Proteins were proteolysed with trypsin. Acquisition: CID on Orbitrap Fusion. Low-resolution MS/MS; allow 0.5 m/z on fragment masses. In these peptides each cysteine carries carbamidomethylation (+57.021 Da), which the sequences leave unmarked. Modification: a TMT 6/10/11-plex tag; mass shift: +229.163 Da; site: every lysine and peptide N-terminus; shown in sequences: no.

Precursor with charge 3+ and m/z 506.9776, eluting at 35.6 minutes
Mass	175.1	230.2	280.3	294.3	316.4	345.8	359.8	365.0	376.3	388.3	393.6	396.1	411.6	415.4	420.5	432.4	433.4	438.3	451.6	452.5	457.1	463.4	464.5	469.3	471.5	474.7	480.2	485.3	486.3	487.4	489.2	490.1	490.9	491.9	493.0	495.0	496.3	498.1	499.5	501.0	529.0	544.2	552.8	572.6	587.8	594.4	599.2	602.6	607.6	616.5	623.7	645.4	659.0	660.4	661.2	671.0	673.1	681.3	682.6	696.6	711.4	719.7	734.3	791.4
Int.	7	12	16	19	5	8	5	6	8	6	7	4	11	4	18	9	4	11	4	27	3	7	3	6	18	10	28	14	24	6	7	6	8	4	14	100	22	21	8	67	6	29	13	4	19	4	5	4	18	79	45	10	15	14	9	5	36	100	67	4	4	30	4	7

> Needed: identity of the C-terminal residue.
Arginine (R).

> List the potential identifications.
KMGQLASGIR - almost certain, 98%

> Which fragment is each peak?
{"y1": 175.1, "y4": 432.4, "b1(2+)": 294.3, "b4(2+)": 452.5, "b6(2+)": 544.2, "b7(2+)": 587.8, "b9(2+)": 673.1, "b8-H2O(2+)": 607.6, "b8(2+) or y6": 616.5, "precursor-H2O(3+)": 501.0}

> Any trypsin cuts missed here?
Yes, 1; the enzyme did not cut after K1.

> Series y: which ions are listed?
y1 and y4.

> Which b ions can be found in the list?
b1, b4, b6, b7 and b9.

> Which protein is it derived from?
Utrophin (UTRN, P46939), residues 1855 to 1864.